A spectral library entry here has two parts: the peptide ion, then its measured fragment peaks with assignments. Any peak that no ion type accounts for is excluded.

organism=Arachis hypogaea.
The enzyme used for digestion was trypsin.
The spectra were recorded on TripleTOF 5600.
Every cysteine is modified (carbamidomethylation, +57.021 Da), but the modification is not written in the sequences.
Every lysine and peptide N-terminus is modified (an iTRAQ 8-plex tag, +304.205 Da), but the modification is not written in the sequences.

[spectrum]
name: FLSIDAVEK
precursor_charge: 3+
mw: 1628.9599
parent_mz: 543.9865
# Product m/z	I(rel)	label
159.077	0.059	internal-DA-CO
187.072	0.072	internal-DA
229.119	0.203	internal-ID
305.212	0.369	tag ion
424.282	0.162	a1
451.317	0.613	y1
452.280	1.000	b1
537.364	0.135	a2
562.354	0.188	y2-H2O
565.364	0.640	b2
580.355	0.515	y2
634.376	0.505	b3-H2O
652.390	0.416	b3
679.429	0.136	y3
747.465	0.099	b4-H2O
865.485	0.056	y5
880.502	0.559	b5
951.551	0.205	b6
Match probability: 99%

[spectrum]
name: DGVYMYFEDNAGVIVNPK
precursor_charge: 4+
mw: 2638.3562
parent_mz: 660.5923
# Product m/z	I(rel)	label
102.055	0.183	E immonium
136.077	1.000	Y immonium
420.247	0.195	b1
451.316	0.538	y1
477.262	0.366	b2
548.334	0.218	a3
548.380	0.436	y2
576.335	0.584	b3
662.409	0.126	y3
739.390	0.411	b4
870.432	0.220	b5
1033.484	0.188	b6
Match probability: 99%